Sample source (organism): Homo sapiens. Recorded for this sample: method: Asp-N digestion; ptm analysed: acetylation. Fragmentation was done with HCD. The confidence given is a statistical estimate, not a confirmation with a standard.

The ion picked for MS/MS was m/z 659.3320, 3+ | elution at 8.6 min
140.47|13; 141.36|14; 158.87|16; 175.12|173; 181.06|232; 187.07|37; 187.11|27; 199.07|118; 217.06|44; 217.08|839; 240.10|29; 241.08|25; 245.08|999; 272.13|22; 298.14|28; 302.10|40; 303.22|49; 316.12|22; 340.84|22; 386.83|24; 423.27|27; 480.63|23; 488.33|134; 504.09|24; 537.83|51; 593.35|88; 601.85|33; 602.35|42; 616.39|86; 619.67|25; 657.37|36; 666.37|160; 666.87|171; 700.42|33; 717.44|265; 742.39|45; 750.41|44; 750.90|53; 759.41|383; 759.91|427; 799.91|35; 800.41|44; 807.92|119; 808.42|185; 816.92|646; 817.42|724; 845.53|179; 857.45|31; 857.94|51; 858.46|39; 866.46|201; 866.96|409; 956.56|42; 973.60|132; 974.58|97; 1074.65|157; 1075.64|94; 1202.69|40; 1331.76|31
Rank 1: DEVDGEEQTQKTQGKKR
Confidence: confident, 99%
PTMs: none; Elemental formula: C79H134N26O33; Mass error: +6.8 ppm; Explained intensity: 87%; Protein match: Craniofacial development protein 1 (CFDP1, Q9UEE9); Neutral mass: 1974.974 Da
Peak assignments: 175.12 y1, 303.22 y2, 488.33 y4, 616.39 y5, 717.44 y6, 845.53 y7, 423.27 y7^2, 973.60 y8, 1074.65 y9, 537.83 y9^2, 1202.69 y10, 601.85 y10^2, 666.37 y11^2, 759.41 y13^2, 816.92 y14^2, 866.46 y15^2, 245.08 b2, 700.42 y6-NH3, 956.56 y8-NH3, 593.35 y10-NH3^2, 657.37 y11-H2O^2, 750.41 y13-H2O^2, 750.90 y13-NH3^2, 807.92 y14-H2O^2, 808.42 y14-NH3^2, 857.45 y15-H2O^2, 857.94 y15-NH3^2, 217.08 a2, 187.07 GE internal, 272.13 VDG internal, 302.10 DGE internal, 316.12 GEE internal, 666.87 y11^2+i, 759.91 y13^2+i, 817.42 y14^2+i, 866.96 y15^2+i